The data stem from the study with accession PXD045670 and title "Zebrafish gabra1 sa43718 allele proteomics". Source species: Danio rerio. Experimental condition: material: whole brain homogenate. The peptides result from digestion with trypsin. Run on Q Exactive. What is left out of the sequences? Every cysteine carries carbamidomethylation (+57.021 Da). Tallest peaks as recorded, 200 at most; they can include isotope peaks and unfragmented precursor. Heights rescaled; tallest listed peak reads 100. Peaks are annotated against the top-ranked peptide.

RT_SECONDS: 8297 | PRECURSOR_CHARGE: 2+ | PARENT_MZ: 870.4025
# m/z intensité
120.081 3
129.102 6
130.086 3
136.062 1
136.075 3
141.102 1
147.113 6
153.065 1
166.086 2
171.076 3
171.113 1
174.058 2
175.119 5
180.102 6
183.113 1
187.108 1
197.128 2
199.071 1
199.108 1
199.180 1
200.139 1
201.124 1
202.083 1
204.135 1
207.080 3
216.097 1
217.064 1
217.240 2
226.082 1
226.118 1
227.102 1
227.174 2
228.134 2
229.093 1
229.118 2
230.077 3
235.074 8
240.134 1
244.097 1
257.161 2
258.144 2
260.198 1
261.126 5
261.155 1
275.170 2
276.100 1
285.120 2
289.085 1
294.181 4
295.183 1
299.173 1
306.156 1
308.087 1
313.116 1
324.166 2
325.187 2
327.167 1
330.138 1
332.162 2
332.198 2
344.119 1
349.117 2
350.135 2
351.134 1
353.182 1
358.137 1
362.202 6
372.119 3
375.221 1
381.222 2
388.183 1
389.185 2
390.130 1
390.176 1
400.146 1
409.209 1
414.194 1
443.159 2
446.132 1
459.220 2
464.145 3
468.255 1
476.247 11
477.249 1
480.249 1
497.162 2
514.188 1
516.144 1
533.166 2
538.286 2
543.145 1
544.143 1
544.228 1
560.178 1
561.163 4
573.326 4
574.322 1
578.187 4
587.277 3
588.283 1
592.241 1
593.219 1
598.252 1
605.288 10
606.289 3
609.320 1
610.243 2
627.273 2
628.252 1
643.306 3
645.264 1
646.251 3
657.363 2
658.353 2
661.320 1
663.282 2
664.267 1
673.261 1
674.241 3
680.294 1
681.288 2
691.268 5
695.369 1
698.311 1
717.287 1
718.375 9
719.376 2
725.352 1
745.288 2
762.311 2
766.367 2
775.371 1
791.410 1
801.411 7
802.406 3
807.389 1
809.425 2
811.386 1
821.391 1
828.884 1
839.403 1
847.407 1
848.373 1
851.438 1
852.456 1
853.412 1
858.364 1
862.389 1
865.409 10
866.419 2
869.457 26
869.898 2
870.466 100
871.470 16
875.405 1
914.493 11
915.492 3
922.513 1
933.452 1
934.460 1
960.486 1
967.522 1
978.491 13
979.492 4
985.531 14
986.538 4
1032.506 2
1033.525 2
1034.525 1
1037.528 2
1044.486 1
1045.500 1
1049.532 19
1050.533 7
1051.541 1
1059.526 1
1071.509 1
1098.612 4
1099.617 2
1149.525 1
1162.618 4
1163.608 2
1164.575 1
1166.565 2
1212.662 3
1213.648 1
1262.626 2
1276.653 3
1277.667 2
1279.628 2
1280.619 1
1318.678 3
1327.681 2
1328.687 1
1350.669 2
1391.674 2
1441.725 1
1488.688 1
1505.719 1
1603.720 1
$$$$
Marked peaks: 147.113 y1+; 275.170 y2+; 362.202 y3+; 476.247 y4+; 605.288 y5+; 718.375 y6+; 865.409 y7+; 978.491 y8+; 1049.532 y9+; 1162.618 y10+; 1276.653 y11+; 1391.674 y12+; 1505.719 y13+; 235.074 b2+; 349.117 b3+; 464.145 b4+; 578.187 b5+; 691.268 b6+; 762.311 b7+; 129.102 y1-H2O+; 130.086 y1-NH3+; 257.161 y2-H2O+; 258.144 y2-NH3+; 459.220 y4-NH3+; 587.277 y5-H2O+; 801.411 y7-CH4SO+; 847.407 y7-H2O+; 848.373 y7-NH3+; 914.493 y8-CH4SO+; 960.486 y8-H2O+; 985.531 y9-CH4SO+; 1032.506 y9-NH3+; 1098.612 y10-CH4SO+; 1212.662 y11-CH4SO+; 1327.681 y12-CH4SO+; 1441.725 y13-CH4SO+; 1488.688 y13-NH3+; 171.076 b2-CH4SO+; 217.064 b2-H2O+; 285.120 b3-CH4SO+; 400.146 b4-CH4SO+; 446.132 b4-H2O+; 514.188 b5-CH4SO+; 560.178 b5-H2O+; 561.163 b5-NH3+; 627.273 b6-CH4SO+; 673.261 b6-H2O+; 674.241 b6-NH3+; 698.311 b7-CH4SO+; 745.288 b7-NH3+; 858.364 b8-NH3+; 1071.509 b10-CH4SO+; 207.080 a2+; 200.139 internal-NL-CO; 202.083 internal-SN; 216.097 internal-SQ; 228.134 internal-NL; 230.077 internal-ND; 261.126 internal-LM(ox); 299.173 internal-NLA; 330.138 internal-NSQ; 332.162 internal-ALM(ox); 344.119 internal-NDN; 477.249 y4+ M+1; 588.283 y5-H2O+ M+1; 606.289 y5+ M+1; 719.376 y6+ M+1; 866.419 y7+ M+1; 915.492 y8-CH4SO+ M+1; 979.492 y8+ M+1; 986.538 y9-CH4SO+ M+1; 1050.533 y9+ M+1; 1051.541 y9+ M+2; 1099.617 y10-CH4SO+ M+1; 1277.667 y11+ M+1; 1328.687 y12-CH4SO+ M+1
Best hit: M(ox)SNDNLALM(ox)IENSQK (confidence 0.99)
Modified residues: oxidation on M1 and oxidation on M9
Formula: C69H118N20O28S2
Mass error: +2.2 ppm
Explained intensity: 45%
Backbone bonds with an ion: 13 of 14
Neutral mass: 1738.790 Da
Another precursor seems to contribute: VSHVSTGGGASLELLEGK, charge 2, m/z 870.96; its peaks: 187.108 b2+; 204.135 y2+; 324.166 b3+; 725.352 b8+; 853.412 b10+; 1318.678 y14+